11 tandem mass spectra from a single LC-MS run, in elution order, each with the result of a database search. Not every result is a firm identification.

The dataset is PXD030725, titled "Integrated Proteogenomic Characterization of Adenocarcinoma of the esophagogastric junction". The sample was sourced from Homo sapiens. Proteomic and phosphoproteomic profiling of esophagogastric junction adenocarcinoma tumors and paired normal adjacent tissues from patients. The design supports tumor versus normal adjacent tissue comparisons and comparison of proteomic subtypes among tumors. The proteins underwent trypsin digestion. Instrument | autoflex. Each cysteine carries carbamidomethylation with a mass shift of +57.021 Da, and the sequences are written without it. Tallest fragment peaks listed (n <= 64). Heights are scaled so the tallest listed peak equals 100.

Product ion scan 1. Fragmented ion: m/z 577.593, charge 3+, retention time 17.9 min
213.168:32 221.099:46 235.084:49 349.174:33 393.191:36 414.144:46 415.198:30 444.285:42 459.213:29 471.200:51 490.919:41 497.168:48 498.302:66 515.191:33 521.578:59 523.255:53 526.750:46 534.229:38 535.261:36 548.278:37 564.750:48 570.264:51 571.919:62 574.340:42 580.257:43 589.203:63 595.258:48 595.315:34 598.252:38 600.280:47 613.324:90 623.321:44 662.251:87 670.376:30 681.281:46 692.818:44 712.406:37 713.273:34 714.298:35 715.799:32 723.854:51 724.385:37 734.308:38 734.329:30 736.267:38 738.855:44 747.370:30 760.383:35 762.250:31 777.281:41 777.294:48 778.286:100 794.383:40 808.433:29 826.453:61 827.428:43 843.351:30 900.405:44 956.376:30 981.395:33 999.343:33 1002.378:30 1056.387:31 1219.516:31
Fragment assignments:
498.30	y4
613.32	y5
712.41	y6
826.45	y7
535.26	y9²⁺
723.85	y12²⁺
414.14	b3
515.19	b4
662.25	b5
777.28	b6
595.32	y5-H2O
808.43	y7-H2O
526.75	y9-NH3²⁺
600.28	y10-NH3²⁺
1002.38	b8-NH3
571.92	precursor-NH3³⁺
Putative peptide: HM(ox)ETFDQNVDHITK
Conf.: 99%
From protein: Dystrophin (DMD, P11532) | Position in protein: 1680-1693 | Protein's organism: Homo sapiens

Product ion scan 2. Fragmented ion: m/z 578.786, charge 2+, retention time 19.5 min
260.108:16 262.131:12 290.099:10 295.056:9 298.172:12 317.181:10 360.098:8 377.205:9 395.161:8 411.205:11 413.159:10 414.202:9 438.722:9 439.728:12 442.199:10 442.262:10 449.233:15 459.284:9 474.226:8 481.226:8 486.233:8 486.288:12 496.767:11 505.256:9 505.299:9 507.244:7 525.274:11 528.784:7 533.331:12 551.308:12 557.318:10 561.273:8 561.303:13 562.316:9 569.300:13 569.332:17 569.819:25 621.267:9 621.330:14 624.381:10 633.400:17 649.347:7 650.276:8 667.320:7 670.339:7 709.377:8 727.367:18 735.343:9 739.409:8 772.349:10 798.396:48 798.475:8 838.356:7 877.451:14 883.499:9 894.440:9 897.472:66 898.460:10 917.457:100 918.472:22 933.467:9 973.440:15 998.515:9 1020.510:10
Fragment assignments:
670.34	y5
727.37	y6
798.40	y7
897.47	y8
449.23	y8²⁺
260.11	b2
Putative peptide: CVVAGMNHLR
Conf.: 90%
From protein: Inhibitor of nuclear factor kappa-B kinase subunit epsilon (IKBKE, Q14164) | Position in protein: 118-127 | Protein's organism: Homo sapiens

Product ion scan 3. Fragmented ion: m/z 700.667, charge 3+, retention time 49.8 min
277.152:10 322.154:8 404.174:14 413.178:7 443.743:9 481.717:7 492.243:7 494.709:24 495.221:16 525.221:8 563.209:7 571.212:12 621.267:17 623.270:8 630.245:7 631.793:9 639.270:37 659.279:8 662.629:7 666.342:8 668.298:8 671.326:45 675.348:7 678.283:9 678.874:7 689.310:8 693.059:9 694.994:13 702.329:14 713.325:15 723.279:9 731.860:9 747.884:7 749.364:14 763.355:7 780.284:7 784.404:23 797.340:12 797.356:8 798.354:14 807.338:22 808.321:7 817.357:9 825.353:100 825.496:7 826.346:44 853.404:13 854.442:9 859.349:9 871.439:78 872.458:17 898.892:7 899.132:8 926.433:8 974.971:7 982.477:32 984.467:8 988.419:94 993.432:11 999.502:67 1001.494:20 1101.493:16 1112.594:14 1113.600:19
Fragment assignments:
671.33	y5
784.40	y6
871.44	y7
999.50	y8
1112.59	y9
495.22	b4
639.27	b6
825.35	b7
413.18	b7²⁺
988.42	b8
494.71	b8²⁺
1101.49	b9
982.48	y8-NH3
621.27	b6-H2O
807.34	b7-H2O
404.17	b7-H2O²⁺
797.36	a7
694.99	precursor-NH3³⁺
277.15	YI internal
492.24	YIQS internal
525.22	LCNH internal
1113.60	y9 isotope
Putative peptide: HVEEGSWYIQSLCNHLK
Conf.: 99%
From protein: Caspase-10 (CASP10, Q92851) | Position in protein: 451-467 | Protein's organism: Homo sapiens

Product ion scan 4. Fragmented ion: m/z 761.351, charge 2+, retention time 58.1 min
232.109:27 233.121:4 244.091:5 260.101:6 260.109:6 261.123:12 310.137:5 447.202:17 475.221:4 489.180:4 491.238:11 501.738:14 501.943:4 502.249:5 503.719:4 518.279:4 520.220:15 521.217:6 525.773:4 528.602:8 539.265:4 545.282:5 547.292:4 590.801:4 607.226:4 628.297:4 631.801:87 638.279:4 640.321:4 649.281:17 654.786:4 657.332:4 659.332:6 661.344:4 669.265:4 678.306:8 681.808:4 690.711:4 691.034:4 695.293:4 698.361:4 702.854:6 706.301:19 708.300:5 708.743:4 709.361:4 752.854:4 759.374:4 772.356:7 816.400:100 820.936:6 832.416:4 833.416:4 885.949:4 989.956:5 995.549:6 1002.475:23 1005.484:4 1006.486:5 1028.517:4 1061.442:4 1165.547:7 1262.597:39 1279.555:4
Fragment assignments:
491.24	y4
816.40	y7
1002.48	y8
501.74	y8²⁺
1165.55	y9
1262.60	y10
631.80	y10²⁺
260.11	b2
520.22	b4
706.30	b5
232.11	a2
678.31	a5
261.12	PY internal
447.20	PYW internal
Putative peptide: CVPYWPEVGMQR
Conf.: 90%
From protein: Tyrosine-protein phosphatase non-receptor type 6 (PTPN6, P29350) | Position in protein: 361-372 | Protein's organism: Homo sapiens

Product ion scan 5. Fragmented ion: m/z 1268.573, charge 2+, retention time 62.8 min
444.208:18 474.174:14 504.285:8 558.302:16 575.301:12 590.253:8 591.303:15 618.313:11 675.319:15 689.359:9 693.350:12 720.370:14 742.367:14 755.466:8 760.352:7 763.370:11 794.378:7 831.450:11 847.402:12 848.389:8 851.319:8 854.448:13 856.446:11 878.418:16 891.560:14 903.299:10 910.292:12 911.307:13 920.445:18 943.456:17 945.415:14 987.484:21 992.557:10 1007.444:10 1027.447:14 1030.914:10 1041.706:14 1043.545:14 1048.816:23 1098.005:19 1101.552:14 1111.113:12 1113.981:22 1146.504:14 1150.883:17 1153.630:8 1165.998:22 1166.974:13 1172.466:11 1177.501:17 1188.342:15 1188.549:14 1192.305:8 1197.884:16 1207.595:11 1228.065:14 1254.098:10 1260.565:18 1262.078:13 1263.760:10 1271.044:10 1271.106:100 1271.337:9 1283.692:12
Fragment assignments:
618.31	y5
854.45	y7
1153.63	y10
910.29	b8
Putative peptide: MPDGCYADGTWELSVHVTDLNR
Conf.: 60%
Competing matches: other - 40%

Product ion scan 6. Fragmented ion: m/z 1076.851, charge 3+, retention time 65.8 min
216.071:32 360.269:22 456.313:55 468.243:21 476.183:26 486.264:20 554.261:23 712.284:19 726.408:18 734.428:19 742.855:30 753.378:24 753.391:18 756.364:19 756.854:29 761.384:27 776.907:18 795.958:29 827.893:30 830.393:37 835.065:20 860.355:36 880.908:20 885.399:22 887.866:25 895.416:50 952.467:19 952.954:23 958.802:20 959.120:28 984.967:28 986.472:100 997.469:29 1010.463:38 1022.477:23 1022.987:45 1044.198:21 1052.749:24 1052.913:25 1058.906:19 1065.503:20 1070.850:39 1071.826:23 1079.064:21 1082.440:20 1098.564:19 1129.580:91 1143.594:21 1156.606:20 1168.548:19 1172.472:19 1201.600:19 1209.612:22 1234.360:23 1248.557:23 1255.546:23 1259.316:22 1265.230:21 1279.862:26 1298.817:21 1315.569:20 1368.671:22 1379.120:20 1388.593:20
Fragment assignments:
456.31	y4
734.43	y6
1209.61	y11
1098.56	y20²⁺
1010.46	b18²⁺
476.18	b4-H2O
827.89	b15-NH3²⁺
1070.85	precursor-H2O³⁺
Putative peptide: NYSEGLTMHTHIVSTSNFSETSAFMPVLK
Conf.: 60%
Competing matches: other - 40%

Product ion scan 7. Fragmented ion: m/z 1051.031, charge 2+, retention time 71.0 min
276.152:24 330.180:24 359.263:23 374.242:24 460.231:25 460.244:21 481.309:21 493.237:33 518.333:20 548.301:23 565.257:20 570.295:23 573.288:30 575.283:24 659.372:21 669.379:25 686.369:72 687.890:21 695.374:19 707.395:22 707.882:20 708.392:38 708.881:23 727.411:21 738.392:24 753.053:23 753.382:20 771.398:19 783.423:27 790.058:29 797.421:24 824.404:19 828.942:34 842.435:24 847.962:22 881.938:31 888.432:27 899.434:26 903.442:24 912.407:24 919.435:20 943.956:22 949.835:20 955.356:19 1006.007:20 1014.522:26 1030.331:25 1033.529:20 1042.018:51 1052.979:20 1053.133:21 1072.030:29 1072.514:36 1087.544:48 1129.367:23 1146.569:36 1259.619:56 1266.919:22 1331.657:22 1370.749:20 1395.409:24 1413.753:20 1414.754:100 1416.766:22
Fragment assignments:
460.24	y4
888.43	y8
1087.54	y10
1259.62	y12
374.24	b3
771.40	b6
842.44	b7
1014.52	b9
753.38	b6-H2O
1042.02	precursor-H2O²⁺
Putative peptide: LFLFSYATAAQNNTVTDPK
Conf.: 90%
From protein: Myotubularin-related protein 12 (MTMR12, Q9C0I1) | Position in protein: 181-199 | Protein's organism: Homo sapiens

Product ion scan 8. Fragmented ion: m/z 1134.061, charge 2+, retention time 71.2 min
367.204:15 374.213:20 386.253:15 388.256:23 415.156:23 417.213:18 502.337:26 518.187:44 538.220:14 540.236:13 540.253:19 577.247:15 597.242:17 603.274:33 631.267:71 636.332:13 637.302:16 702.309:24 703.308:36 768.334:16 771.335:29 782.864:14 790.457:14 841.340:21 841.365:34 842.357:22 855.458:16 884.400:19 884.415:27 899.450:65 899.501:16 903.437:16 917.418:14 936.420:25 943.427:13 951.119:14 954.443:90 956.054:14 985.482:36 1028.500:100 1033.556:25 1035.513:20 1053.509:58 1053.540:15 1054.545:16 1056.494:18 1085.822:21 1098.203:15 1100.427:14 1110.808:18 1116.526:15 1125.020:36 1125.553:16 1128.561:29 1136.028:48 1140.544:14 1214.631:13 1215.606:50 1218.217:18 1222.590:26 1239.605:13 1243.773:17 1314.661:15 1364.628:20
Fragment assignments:
374.21	y3
899.45	y8
1028.50	y9
417.21	b4
577.25	b5
841.37	b7
954.44	b8
1053.51	b9
1140.54	b10
1239.61	b11
936.42	b8-H2O
1035.51	b9-H2O
1125.55	precursor-NH3²⁺
Putative peptide: AMLTCTYLVSVEPALDEQAR
Conf.: 90%
From protein: Maestro heat-like repeat-containing protein family member 1 (MROH1, Q8NDA8) | Position in protein: 844-863 | Protein's organism: Homo sapiens

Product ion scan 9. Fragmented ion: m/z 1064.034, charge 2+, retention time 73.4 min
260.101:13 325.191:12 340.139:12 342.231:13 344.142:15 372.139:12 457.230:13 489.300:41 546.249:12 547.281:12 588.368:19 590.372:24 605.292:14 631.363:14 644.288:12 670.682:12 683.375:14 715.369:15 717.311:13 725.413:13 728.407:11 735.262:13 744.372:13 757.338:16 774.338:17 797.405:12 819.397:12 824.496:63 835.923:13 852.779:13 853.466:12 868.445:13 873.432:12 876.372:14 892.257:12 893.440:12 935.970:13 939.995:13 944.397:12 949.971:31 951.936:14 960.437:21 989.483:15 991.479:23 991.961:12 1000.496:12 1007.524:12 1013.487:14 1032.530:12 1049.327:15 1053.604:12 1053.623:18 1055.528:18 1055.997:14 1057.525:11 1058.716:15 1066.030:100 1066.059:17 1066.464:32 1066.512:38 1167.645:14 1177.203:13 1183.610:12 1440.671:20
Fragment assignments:
489.30	y5
588.37	y6
824.50	y8
1167.65	y11
835.92	y15²⁺
893.44	y16²⁺
949.97	y17²⁺
457.23	b4
774.34	b7
960.44	b8
1055.53	precursor-NH3²⁺
344.14	DLD internal
Putative peptide: LDLDSTEWDDIHVVTGALK
Conf.: 90%
From protein: Rho GTPase-activating protein 9 (ARHGAP9, Q9BRR9) | Position in protein: 617-635 | Protein's organism: Homo sapiens

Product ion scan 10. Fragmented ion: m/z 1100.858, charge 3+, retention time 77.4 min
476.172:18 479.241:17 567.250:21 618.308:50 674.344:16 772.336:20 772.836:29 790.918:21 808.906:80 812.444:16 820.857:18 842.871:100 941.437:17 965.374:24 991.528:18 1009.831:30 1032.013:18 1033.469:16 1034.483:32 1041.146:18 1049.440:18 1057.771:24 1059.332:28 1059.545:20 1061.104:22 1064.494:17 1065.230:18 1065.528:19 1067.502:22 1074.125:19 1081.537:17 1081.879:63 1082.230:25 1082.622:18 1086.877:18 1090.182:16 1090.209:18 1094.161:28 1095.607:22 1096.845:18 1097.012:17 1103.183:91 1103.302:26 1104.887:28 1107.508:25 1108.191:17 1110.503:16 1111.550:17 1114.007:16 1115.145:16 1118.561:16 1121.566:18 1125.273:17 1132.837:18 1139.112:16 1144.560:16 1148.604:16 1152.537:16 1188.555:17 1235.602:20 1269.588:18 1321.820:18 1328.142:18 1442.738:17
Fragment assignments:
1235.60	y11
618.31	y11²⁺
808.91	y15²⁺
842.87	b15²⁺
1033.47	b19²⁺
Putative peptide: LHVDTGMEGDWCGLIPVGQPCMQVTTTGLK
Conf.: 60%
Competing matches: other - 40%

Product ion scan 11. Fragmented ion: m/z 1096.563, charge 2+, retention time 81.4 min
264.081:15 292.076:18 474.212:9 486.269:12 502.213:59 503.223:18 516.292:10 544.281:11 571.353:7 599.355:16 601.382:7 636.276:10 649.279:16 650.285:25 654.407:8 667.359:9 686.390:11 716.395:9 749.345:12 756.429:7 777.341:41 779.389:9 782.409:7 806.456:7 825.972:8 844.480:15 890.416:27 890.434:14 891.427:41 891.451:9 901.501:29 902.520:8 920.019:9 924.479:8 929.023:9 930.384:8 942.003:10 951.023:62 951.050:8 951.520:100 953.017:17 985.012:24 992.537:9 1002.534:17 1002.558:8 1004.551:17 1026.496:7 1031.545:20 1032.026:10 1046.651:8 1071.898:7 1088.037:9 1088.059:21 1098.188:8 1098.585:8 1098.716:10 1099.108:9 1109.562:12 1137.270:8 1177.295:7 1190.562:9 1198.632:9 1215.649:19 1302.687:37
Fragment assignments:
601.38	y5
844.48	y7
901.50	y8
1002.56	y9
1215.65	y11
1302.69	y12
951.02	y17²⁺
292.08	b2
502.21	b4
649.28	b5
777.34	b6
890.43	b7
1190.56	b10
1198.63	y11-NH3
942.00	y17-H2O²⁺
264.08	a2
749.35	a6
1088.04	precursor-NH3²⁺
486.27	PIFQ internal
599.36	PIFQI internal
686.39	PIFQIS internal
951.52	y17²⁺ isotope
Putative peptide: MCPIFQISNVTGENLDLLK
Conf.: 99%
From protein: GTP-binding protein 1 (GTPBP1, O00178) | Position in protein: 359-377 | Protein's organism: Homo sapiens